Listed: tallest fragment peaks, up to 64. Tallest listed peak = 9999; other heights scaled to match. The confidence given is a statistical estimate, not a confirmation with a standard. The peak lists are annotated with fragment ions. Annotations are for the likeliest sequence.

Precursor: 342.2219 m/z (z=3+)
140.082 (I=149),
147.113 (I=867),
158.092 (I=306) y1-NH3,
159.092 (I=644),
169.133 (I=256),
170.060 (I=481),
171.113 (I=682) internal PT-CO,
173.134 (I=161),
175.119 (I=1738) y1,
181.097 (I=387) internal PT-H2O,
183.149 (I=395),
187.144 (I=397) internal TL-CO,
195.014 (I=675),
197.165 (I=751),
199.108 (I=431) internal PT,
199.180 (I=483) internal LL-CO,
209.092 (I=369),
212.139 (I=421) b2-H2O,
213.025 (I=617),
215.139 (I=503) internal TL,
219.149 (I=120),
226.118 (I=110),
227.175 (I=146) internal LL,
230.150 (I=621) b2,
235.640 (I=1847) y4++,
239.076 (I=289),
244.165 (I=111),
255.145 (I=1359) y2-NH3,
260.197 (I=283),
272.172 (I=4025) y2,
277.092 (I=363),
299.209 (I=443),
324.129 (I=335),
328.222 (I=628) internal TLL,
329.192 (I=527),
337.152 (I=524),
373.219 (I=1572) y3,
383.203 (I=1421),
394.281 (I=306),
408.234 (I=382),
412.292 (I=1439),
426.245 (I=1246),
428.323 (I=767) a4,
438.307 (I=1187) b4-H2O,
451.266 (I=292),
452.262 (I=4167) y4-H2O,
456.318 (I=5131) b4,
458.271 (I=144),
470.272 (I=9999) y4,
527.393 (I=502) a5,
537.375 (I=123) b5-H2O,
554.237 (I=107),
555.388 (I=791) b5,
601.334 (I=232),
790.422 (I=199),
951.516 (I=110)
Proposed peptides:
- KTLLVPTPR (confidence 0.99)
Modified residues: none | Theoretical neutral mass: 1023.6441 Da | Bonds covered: 6 of 8 | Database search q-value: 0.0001 | Residues whose order the peaks leave open: K1-T2

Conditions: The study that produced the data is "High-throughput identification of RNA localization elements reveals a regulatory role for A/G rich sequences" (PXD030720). Taxon: Mus musculus. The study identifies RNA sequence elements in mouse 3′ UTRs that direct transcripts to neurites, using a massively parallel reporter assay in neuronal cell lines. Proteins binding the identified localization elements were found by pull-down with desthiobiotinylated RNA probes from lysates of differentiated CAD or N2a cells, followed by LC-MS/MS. Desthiobiotinylated in vitro transcribed RNA probes on streptavidin beads incubated with differentiated CAD or N2a cell lysate; eluates TCA-precipitated, microwave-assisted trypsin digestion; nanoAcquity UPLC with Q Exactive, HCD; MaxQuant label-free. Enzyme used for proteolysis: trypsin. Data were collected on Q Exactive HF. Fragment m/z values are singly charged equivalents where a charge could be assigned, and as recorded otherwise.